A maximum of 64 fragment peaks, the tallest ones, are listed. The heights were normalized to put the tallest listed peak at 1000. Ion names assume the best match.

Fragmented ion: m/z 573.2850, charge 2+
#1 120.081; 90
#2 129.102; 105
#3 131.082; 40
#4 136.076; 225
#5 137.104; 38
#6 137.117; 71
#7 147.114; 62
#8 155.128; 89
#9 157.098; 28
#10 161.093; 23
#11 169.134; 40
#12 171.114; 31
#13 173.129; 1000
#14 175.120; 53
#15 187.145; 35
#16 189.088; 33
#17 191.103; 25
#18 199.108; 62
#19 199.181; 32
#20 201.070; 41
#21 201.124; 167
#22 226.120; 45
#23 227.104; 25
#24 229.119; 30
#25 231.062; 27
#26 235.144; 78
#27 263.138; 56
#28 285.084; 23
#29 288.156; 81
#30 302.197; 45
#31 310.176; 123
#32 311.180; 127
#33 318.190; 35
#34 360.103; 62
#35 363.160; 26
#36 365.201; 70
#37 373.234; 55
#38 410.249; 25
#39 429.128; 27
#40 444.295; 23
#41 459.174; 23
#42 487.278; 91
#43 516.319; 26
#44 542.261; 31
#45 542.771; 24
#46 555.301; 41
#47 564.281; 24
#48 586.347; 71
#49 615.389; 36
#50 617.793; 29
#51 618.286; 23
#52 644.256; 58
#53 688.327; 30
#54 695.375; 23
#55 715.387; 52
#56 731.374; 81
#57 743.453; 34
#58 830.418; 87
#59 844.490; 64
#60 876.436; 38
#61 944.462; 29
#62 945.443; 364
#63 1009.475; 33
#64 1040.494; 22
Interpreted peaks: imm(F) = 120.081, y1-H2O+ = 137.117, y1+ = 155.128, a2+ = 173.129, b2+ = 201.124, internal LD = 229.119, internal DD = 231.062, a3+ = 288.156, y2+ = 302.197, internal DDE = 360.103, y3+ = 373.234, internal DDEV = 459.174, y4+ = 487.278, parent-H2O++ = 564.281, y5+ = 586.347, y6+ = 715.387, y7+ = 830.418, y8+ = 945.443
Likeliest peptide: SLDDEVNAFK(+8) - near certain, 99%
Formula: C43[13C]6H76N10[15N]2O19
Calculated monoisotopic mass: 1144.5492 Da
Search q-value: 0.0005
Precursor neutral mass: 1144.555 Da
Residues whose order the peaks leave open: S1-L2

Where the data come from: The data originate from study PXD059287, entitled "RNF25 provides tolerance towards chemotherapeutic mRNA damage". In terms of species, the sample is from Homo sapiens. Conditions of this sample: strain: HAP1; material: cells; dose: 5 µM; time: 4 hours; extract: diGly (ubiquitin remnant) peptide enrichment. The digesting enzyme was trypsin. Spectra from Q Exactive Plus, fragmentation method HCD.